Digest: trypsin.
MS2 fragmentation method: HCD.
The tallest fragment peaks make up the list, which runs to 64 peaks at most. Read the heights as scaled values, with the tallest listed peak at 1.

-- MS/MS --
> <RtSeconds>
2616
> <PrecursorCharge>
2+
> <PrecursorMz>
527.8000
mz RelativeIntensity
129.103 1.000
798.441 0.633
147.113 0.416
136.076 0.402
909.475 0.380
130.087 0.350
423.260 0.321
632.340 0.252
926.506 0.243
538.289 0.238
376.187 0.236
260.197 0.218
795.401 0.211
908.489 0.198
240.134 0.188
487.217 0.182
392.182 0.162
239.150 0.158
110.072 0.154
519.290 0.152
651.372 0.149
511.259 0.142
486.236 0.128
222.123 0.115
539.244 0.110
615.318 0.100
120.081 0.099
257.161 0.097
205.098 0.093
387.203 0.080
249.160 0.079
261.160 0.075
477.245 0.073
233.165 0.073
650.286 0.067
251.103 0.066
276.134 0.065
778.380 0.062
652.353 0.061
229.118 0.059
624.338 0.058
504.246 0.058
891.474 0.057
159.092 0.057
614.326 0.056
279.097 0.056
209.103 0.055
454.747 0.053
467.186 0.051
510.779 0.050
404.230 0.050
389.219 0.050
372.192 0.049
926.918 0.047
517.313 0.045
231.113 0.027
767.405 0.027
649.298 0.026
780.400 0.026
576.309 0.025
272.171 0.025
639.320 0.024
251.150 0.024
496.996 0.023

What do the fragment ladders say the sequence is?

Precursor m/z = 527.8000, charge = 2+, neutral mass = 1053.585 Da.

y-ion ladder, read starting at the C-terminus, from H2O plus a proton (19.018):
y1 147.113: +128.095 = K
y2 260.197: +113.084 = L/I
y3 423.260: +163.063 = Y
y4 538.289: +115.029 = D
y5 651.372: +113.083 = L/I
y6 798.441: +147.069 = F
y7 926.506: +128.065 = Q
How far from the last y ion to MH+? 128.09 = K

b ladder, read from the N-terminal end, beginning with a proton (1.007):
b2 257.161: +256.154 = perhaps K + Q (order unknown)
b3 404.230: +147.069 = F
b4 517.313: +113.083 = L/I
b5 632.340: +115.027 = D
b6 795.401: +163.061 = Y
b7 908.489: +113.088 = L/I
Beyond the last b ion, up to the whole peptide (MH+, less water): 128.09 = K

Peptide: KQFLDYLK | calculated mass: 1053.586 Da. The masses do not tell L from I, so that choice is not read from the ladders.

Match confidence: very high, 99%
Peak annotations:
ion	m/z
immonium F	120.081
y1-H2O	129.103
y1-NH3	130.087
immonium Y	136.076
y1	147.113
int(LD)	229.118
int(FL-CO)	233.165
b2-H2O	239.150
b2-NH3	240.134
int(DY-CO)	251.103
b2	257.161
y2	260.197
int(FL)	261.160
int(QF)	276.134
int(DY)	279.097
int(FLD)	376.187
b3-NH3	387.203
int(QFL)	389.219
int(LDY)	392.182
b3	404.230
y3	423.260
b7++	454.747
int(QFLD)	504.246
b4	517.313
precursor-NH3++	519.290
y4	538.289
b5-H2O	614.326
b5-NH3	615.318
b5	632.340
y5	651.372
a6	767.405
b6-NH3	778.380
b6	795.401
y6	798.441
b7	908.489
y7-NH3	909.475
y7	926.506